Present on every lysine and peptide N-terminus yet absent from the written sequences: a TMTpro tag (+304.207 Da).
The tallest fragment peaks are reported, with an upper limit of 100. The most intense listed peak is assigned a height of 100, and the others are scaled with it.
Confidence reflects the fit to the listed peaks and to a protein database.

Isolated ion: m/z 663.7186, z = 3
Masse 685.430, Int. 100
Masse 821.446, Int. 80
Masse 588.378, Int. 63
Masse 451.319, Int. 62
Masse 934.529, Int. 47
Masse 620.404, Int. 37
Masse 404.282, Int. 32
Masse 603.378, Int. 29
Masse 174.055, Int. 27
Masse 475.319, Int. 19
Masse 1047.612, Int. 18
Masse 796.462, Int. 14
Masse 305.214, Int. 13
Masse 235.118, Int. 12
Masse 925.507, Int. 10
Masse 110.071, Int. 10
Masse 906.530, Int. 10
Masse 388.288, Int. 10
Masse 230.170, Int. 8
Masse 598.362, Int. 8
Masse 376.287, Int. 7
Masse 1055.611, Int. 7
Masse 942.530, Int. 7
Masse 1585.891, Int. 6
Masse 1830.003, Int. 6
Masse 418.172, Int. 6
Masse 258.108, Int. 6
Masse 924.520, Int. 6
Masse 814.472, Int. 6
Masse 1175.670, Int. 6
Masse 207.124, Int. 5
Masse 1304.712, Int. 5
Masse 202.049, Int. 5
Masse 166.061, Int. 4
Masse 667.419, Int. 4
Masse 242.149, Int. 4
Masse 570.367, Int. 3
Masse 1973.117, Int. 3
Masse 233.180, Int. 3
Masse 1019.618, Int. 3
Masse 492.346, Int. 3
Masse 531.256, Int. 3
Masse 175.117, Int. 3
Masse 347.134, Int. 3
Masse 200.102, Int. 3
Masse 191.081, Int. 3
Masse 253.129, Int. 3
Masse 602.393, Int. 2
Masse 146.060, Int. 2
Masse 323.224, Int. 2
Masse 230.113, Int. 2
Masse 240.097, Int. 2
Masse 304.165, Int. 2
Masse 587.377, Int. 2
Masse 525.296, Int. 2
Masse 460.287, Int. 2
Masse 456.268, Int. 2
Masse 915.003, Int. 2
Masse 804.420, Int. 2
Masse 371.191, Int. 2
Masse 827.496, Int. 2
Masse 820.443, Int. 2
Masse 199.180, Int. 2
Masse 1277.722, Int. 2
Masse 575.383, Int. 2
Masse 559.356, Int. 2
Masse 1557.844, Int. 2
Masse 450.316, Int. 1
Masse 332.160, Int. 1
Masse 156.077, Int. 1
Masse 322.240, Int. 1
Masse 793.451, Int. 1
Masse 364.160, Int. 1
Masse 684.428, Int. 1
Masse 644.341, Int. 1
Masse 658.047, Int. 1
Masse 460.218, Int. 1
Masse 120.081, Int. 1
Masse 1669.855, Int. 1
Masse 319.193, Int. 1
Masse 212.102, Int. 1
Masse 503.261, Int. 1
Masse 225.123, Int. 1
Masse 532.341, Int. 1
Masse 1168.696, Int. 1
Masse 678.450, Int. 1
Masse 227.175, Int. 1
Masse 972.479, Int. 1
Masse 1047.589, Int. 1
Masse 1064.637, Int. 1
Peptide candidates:
1) VAQW[Dioxidation]LIQEPHK (0.90)
PTMs: dioxidation on W4 | Elemental formula: C79[13C]14H147N19[15N]4O24 | Cleavages seen: 10 of 10 | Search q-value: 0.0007 | Protein match: Adenosine kinase (Adk, P55264) | Protein positions: 88-98 | Protein's organism: Mus musculus | Precursor neutral mass: 1988.134 Da
Fragment assignments: immonium H at 110.071, internal LI-CO at 199.180, internal AQ at 200.102, internal PH-CO at 207.124, internal LI at 227.175, internal QE-CO at 230.113, internal PH at 235.118, internal QE-H2O at 240.097, internal IQ at 242.149, internal QE at 258.108, internal W[Dioxidation]L-CO at 304.165, whole tag at 305.214, internal W[Dioxidation]L at 332.160, internal QW[Dioxidation] at 347.134, internal EPH at 364.160, internal IQE at 371.191, a1+ at 376.287, b1+ at 404.282, internal AQW[Dioxidation] at 418.172, y1+ at 451.319, internal QW[Dioxidation]L at 460.218, b2+ at 475.319, internal AQW[Dioxidation]L at 531.256, y2-H2O+ at 570.367, a3+ at 575.383, y2+ at 588.378, b3+ at 603.378, prec-NH3+++ at 658.047, y3-H2O+ at 667.419, y3+ at 685.430, a4+ at 793.451, y4-H2O+ at 796.462, b4-NH3+ at 804.420, y4+ at 814.472, b4+ at 821.446, a5+ at 906.530, y5-H2O+ at 924.520, y5-NH3+ at 925.507, b5+ at 934.529, y5+ at 942.530, a6+ at 1019.618, b6+ at 1047.612, y6+ at 1055.611, y7+ at 1168.696, b7+ at 1175.670, b8+ at 1304.712

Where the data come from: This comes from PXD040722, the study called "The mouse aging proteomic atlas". The biological source of the sample is Mus musculus. Sample conditions: strain: C57BL/6J; genotype: wild type; mixed in run: ages 6, 15, 24 and 30 months. Peptides were generated by digestion with trypsin. Mass spectrometer used: Orbitrap Fusion Lumos.